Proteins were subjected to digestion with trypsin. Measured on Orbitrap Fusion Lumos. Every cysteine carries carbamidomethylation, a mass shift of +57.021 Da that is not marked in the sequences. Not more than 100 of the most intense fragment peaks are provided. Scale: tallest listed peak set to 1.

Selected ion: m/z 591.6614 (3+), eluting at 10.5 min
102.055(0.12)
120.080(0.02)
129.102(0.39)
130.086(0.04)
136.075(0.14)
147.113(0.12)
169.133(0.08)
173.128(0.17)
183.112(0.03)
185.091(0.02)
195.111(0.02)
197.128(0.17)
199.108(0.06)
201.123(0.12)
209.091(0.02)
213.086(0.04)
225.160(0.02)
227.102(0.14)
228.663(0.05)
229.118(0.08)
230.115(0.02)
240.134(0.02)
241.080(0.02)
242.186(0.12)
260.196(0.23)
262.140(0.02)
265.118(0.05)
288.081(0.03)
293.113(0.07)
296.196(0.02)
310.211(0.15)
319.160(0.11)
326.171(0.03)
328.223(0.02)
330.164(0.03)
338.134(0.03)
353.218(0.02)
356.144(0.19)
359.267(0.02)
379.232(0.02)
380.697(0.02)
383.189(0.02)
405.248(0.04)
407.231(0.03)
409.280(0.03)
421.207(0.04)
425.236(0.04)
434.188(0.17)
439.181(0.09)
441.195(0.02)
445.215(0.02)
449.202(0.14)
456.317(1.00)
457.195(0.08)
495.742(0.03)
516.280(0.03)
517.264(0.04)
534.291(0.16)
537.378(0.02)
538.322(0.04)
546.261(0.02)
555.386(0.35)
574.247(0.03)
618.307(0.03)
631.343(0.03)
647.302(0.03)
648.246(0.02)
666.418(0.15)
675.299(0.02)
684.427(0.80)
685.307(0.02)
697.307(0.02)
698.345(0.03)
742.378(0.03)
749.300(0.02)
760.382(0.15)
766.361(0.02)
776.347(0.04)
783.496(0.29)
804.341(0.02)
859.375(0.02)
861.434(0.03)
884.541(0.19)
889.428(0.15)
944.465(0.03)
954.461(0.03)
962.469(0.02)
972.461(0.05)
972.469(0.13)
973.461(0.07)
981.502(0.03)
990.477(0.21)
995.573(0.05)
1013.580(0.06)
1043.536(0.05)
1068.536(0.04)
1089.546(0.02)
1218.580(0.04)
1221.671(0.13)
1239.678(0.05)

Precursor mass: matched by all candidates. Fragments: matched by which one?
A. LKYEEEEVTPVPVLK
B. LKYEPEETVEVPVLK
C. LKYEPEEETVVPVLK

(B)

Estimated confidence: almost certain
Marked peaks: imm(E) (102.055); y1-H2O (129.102); y1-NH3 (130.086); imm(Y) (136.075); y1 (147.113); int(VP-CO) (169.133); int(TV-CO) (173.128); int(TV-H2O) (183.112); int(VP) (197.128); int(EP-CO) (199.108); int(TV) (201.123); int(EP-H2O) (209.091); b2-NH3 (225.160); int(EP) (227.102); y4^2 (228.663); int(VE) (229.118); b2 (242.186); y2 (260.196); int(YE-CO) (265.118); int(YE) (293.113); int(VPV) (296.196); int(PVL) (310.211); int(EVP) (326.171); int(ETV) (330.164); int(EPE-H2O) (338.134); int(EPE) (356.144); y3 (359.267); b6^2 (380.697); b3 (405.248); int(VPVL) (409.280); int(KYE) (421.207); int(VEVP) (425.236); b7^2 (445.215); y4 (456.317); int(PEET) (457.195); b8^2 (495.742); b4-H2O (516.280); b4-NH3 (517.264); b4 (534.291); y5 (555.386); b5 (631.343); y6-H2O (666.418); y6 (684.427); int(PEETVE) (685.307); b6-H2O (742.378); b6 (760.382); y7 (783.496); a7 (861.434); y8 (884.541); b7 (889.428); b8-H2O (972.469); b8 (990.477); y9-H2O (995.573); y9 (1013.580); b9 (1089.546); b10 (1218.580); y11-H2O (1221.671); y11 (1239.678)